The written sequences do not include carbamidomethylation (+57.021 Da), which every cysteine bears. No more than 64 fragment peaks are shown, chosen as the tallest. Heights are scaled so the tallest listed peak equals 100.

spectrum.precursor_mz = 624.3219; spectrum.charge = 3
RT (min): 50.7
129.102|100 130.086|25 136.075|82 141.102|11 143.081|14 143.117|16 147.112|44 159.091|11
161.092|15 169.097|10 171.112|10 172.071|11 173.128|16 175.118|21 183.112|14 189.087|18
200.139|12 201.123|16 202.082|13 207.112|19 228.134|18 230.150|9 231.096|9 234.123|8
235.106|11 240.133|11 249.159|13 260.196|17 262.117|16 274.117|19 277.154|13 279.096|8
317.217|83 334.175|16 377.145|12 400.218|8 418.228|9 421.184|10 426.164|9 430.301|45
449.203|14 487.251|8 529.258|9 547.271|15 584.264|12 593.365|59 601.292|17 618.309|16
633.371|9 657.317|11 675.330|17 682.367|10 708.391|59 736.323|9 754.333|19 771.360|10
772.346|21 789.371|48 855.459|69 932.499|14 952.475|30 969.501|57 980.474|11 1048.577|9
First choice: STKTEAGNLNFDYLGLK
Confidence: 99%
PTMs: none | Calculated monoisotopic mass: 1869.9472 Da | Precursor error: -1.8 ppm | Explained intensity: 77% | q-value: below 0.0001 | Source protein: Chlorophyll a-b binding protein, chloroplastic (PTTT1_LOCUS40179, A0A8J9X6J9) | Location: 59-75 | Taxon: Phaeodactylum tricornutum | Order not fixed by the main ion series: S1-T2, K3-T4
Marked peaks:
129.102|100[y1-H2O] 130.086|25[y1-NH3] 136.075|82[Imm-Y] 141.102|11[n/a] 143.081|14[n/a] 143.117|16[int LG-CO] 147.112|44[y1] 159.091|11[n/a]
161.092|15[a2] 169.097|10[n/a] 171.112|10[int LG] 172.071|11[int GN] 173.128|16[n/a] 175.118|21[n/a] 183.112|14[n/a] 189.087|18[b2]
200.139|12[int NL-CO] 201.123|16[n/a] 202.082|13[n/a] 207.112|19[n/a] 228.134|18[int NL] 230.150|9[int TK] 231.096|9[int TE] 234.123|8[int NF-CO]
235.106|11[n/a] 240.133|11[n/a] 249.159|13[int YL-CO] 260.196|17[y2] 262.117|16[int NF] 274.117|19[n/a] 277.154|13[int YL] 279.096|8[int DY]
317.217|83[y3] 334.175|16[int YLG] 377.145|12[int NFD] 400.218|8[b4-H2O] 418.228|9[b4] 421.184|10[n/a] 426.164|9[int FDY] 430.301|45[y4]
449.203|14[int DYLG] 487.251|8[n/a] 529.258|9[b5-H2O] 547.271|15[b5] 584.264|12[n/a] 593.365|59[y5] 601.292|17[n/a] 618.309|16[b6]
633.371|9[n/a] 657.317|11[b7-H2O] 675.330|17[b7] 682.367|10[n/a] 708.391|59[y6] 736.323|9[n/a] 754.333|19[n/a] 771.360|10[b8-H2O]
772.346|21[b8-NH3] 789.371|48[b8] 855.459|69[y7] 932.499|14[n/a] 952.475|30[y8-NH3] 969.501|57[y8] 980.474|11[n/a] 1048.577|9[n/a]

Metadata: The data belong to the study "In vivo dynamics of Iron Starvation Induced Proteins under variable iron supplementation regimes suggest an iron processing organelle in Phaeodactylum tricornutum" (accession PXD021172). Organism of origin: Phaeodactylum tricornutum. Sample conditions: material: cells. The proteins underwent trypsin digestion. Spectra were acquired on Q Exactive Plus.